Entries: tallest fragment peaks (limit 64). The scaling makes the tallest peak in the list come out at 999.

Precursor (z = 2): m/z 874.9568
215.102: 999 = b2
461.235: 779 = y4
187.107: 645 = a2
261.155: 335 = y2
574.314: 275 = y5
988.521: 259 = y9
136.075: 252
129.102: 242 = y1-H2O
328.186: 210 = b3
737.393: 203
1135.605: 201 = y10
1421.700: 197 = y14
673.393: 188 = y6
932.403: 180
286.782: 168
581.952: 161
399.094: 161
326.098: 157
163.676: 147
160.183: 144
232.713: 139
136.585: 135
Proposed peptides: {"DVLGTGAFSEVVLAENK": 0.99}
Calculated monoisotopic mass: 1747.8992 Da | Error: -0.1 ppm | Bonds covered: 8 of 16 | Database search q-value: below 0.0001 | Protein: Protein kinase domain-containing protein (TRIADDRAFT_49758, B3RID6) | Observed mass: 1747.899 Da

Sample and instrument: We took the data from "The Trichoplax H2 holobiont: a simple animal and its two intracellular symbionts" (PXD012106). Material from Trichoplax sp. H2 was analysed. Sample conditions: material: whole animals. Enzyme: trypsin. Recorded with HCD fragmentation (instrument: Q Exactive).